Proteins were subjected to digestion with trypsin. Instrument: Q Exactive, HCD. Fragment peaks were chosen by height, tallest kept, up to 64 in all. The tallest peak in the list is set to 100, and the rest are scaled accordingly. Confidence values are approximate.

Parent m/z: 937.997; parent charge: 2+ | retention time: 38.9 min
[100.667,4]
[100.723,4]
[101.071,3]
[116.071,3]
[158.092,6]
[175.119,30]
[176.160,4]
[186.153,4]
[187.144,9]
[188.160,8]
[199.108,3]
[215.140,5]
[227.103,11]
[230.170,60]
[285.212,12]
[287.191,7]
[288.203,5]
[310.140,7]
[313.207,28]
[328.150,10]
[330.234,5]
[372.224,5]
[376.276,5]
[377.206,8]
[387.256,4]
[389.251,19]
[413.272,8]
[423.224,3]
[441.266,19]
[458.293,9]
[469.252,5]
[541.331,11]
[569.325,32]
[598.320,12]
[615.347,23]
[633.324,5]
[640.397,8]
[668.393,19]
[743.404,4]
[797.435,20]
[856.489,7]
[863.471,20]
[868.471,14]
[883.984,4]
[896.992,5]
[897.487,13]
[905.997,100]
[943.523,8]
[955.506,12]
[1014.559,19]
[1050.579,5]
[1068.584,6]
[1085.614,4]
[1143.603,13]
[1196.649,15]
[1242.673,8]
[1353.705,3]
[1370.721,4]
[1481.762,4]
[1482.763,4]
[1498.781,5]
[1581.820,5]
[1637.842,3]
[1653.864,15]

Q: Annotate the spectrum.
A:
| m/z | ion |
|---|---|
| 175.12 | y1 |
| 288.20 | y2 |
| 389.25 | y3 |
| 615.35 | y5 |
| 743.40 | y6 |
| 856.49 | y7 |
| 943.52 | y8 |
| 1014.56 | y9 |
| 1143.60 | y10 |
| 1242.67 | y11 |
| 1370.72 | y12 |
| 1498.78 | y13 |
| 377.21 | b1 |
| 633.32 | b3 |
| 158.09 | y1-NH3 |
| 372.22 | y3-NH3 |
| 598.32 | y5-NH3 |
| 1353.71 | y12-NH3 |
| 1481.76 | y13-NH3 |
| 441.27 | b2-CH4SO |
| 569.33 | b3-CH4SO |
| 668.39 | b4-CH4SO |
| 797.44 | b5-CH4SO |
| 868.47 | b6-CH4SO |
| 955.51 | b7-CH4SO |
| 1068.58 | b8-CH4SO |
| 1196.65 | b9-CH4SO |
| 906.00 | prec-CH4SO^2 |
| 310.14 | PET-H2O internal |
| 328.15 | PET internal |
| 101.07 | immonium Q |
| 230.17 | whole tag |
| 1482.76 | y13-NH3 M+1 |

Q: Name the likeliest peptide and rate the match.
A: [+229.1629]-M[+15.9949]QQVEASLQPETLR
Assignment confidence: near certain